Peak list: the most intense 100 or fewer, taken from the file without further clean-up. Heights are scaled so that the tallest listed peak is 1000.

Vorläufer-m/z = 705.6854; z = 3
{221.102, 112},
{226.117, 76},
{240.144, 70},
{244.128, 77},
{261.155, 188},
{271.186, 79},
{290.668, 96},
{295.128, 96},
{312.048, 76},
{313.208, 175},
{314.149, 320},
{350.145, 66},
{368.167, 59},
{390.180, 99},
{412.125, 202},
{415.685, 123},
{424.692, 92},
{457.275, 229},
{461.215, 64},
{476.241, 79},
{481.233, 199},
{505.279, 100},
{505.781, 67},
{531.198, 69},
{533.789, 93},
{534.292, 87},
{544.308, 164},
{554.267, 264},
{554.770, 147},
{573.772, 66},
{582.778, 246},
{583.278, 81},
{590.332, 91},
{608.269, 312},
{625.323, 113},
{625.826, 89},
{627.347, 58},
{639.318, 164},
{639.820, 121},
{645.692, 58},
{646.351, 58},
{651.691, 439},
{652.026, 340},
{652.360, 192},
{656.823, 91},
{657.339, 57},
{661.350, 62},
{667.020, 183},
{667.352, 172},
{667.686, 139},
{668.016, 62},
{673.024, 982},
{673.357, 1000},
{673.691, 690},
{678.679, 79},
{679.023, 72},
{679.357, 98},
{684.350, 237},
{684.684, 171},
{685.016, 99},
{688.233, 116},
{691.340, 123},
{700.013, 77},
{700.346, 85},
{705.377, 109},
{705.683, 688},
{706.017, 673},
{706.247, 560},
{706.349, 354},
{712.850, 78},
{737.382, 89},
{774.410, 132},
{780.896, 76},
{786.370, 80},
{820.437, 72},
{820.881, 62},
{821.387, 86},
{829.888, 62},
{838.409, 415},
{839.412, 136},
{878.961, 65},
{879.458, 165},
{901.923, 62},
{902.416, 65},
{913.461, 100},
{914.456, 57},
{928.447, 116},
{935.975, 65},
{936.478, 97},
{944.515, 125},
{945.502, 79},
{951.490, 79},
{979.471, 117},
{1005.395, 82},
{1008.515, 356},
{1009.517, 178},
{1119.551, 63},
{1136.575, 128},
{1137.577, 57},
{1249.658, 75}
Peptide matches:
  RRPS(+79.97)TTSLQGIFM(+15.99)SPVNK [0.85]
  RRPST(+79.97)TSLQGIFM(+15.99)SPVNK [0.10]
Same sequence; the site is what is uncertain.
Formula: C87H148N27O30PS
Mass error: -0.0 ppm
Explained intensity: 66%
Bonds covered: 11 of 17
Neutral mass: 2114.034 Da
Order not shown by the fragments: P3-T6, P15-V16, N17-K18
Peak labels, taking the likeliest candidate:
261.155	y2 +NK
457.275	y4 +PV
544.308	y5 +S
691.340	y6 +M(+15.99)
838.409	y7 +F
951.490	y8 +I
1008.515	y9 +G
1136.575	y10 +Q
1249.658	y11 +L
901.923	y16²⁺
313.208	b2 +RR
390.180	b6²⁺
979.471	b8 +SL
554.267	b9²⁺ +Q
582.778	b10²⁺ +G
639.318	b11²⁺ +I
712.850	b12²⁺ +F
786.370	b13²⁺ +M(+15.99)
829.888	b14²⁺ +S
244.128	y2-NH3
627.347	y6-CH4SO
774.410	y7-CH4SO
821.387	y7-NH3
944.515	y9-CH4SO
1119.551	y10-NH3
240.144	b4-H3PO4²⁺
290.668	b5-H3PO4²⁺
424.692	b7-H2O²⁺
481.233	b8-H2O²⁺
505.279	b9-H3PO4²⁺
533.789	b10-H3PO4²⁺
573.772	b10-H2O²⁺
590.332	b11-H3PO4²⁺
737.382	b13-H3PO4²⁺
780.896	b14-H3PO4²⁺
820.881	b14-H2O²⁺
878.961	b16-H3PO4²⁺
935.975	b17-H3PO4²⁺
673.024	parent-H3PO4³⁺
684.350	parent-CH4SO³⁺
700.013	parent-NH3³⁺
705.683	parent³⁺
505.781	b9-H3PO4²⁺ isotope
534.292	b10-H3PO4²⁺ isotope
554.770	b9²⁺ isotope
583.278	b10²⁺ isotope
639.820	b11²⁺ isotope
673.357	parent-H3PO4³⁺ isotope
673.691	parent-H3PO4³⁺ 2nd isotope
684.684	parent-CH4SO³⁺ isotope
685.016	parent-CH4SO³⁺ 2nd isotope
700.346	parent-NH3³⁺ isotope
706.017	parent³⁺ isotope
706.349	parent³⁺ 2nd isotope
839.412	y7 isotope
902.416	y16²⁺ isotope
936.478	b17-H3PO4²⁺ isotope
1009.517	y9 isotope
1137.577	y10 isotope

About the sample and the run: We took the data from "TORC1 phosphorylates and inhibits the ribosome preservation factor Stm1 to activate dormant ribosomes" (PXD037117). The study's record names Saccharomyces cerevisiae and Homo sapiens. The sample: extract: phosphopeptides (Fe(III)-IMAC enrichment). Recorded on Orbitrap Fusion Lumos.